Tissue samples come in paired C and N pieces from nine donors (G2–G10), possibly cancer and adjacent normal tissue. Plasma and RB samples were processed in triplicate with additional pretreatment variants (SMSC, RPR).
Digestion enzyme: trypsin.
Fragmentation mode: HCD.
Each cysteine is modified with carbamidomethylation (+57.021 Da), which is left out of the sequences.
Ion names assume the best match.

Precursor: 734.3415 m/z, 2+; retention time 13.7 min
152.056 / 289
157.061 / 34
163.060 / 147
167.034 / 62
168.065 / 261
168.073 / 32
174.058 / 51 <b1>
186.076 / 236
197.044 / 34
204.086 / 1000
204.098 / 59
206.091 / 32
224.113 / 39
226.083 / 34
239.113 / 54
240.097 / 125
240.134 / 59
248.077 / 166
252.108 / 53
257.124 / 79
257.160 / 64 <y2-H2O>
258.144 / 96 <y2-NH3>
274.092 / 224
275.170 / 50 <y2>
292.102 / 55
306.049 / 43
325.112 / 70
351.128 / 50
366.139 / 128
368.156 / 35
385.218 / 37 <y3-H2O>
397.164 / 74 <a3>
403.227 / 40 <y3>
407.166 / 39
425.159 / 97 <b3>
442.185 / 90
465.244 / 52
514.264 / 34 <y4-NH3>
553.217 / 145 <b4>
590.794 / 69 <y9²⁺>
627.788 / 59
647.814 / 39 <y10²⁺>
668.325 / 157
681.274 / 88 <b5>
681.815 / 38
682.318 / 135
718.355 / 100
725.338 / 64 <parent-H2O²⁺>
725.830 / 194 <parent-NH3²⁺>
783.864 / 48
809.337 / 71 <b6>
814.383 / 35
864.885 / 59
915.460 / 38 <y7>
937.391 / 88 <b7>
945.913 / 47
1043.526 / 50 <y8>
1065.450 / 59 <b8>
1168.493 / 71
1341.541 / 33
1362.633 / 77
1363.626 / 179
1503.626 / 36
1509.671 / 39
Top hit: (ac)-MNHQQQQQQQK
Est. probability: 0.99
Mods: acetylation on the N-terminus
Theoretical neutral mass: 1466.6685 Da
Mass error: -0.0 ppm
Bond coverage: 9 of 10
Neutral mass: 1466.668 Da
Order not shown by the fragments: Q10-K11